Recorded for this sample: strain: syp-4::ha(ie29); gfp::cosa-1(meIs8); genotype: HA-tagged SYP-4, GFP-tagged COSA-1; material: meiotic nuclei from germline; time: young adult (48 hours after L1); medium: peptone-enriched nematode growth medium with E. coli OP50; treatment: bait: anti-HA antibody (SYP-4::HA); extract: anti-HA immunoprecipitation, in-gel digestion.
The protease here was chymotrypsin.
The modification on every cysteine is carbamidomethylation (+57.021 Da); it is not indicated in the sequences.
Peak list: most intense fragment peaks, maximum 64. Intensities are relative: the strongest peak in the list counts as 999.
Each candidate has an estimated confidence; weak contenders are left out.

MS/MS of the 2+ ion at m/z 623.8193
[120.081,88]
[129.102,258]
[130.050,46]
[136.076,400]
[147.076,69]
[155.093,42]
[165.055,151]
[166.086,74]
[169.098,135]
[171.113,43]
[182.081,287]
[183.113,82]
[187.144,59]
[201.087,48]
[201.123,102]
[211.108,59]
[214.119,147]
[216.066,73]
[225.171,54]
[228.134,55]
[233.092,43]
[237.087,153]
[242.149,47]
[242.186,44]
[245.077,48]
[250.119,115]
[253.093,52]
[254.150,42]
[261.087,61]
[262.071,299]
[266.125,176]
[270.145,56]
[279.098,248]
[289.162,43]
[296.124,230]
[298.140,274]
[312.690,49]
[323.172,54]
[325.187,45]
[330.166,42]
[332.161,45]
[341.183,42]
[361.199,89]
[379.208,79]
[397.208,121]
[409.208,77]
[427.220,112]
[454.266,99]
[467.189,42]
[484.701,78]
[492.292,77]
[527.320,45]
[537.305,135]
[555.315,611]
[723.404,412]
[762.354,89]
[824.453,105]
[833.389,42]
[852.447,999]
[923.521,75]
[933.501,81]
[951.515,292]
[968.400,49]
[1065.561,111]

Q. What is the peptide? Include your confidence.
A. KPDLTPAEVNY, 99%

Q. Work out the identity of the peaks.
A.
136.076	Imm-Y
169.098	internal PA
182.081	y1
201.087	internal AE
214.119	internal VN
270.145	internal TPA
279.098	y2-NH3
296.124	y2
298.140	internal PAE
323.172	b3-H2O
330.166	internal DLT
341.183	b3
397.208	internal PAEV
427.220	internal PDLT
454.266	b4
527.320	a5
537.305	b5-H2O
555.315	b5
723.404	b7
824.453	a8
852.447	b8
923.521	a9
933.501	b9-H2O
951.515	b9
1065.561	b10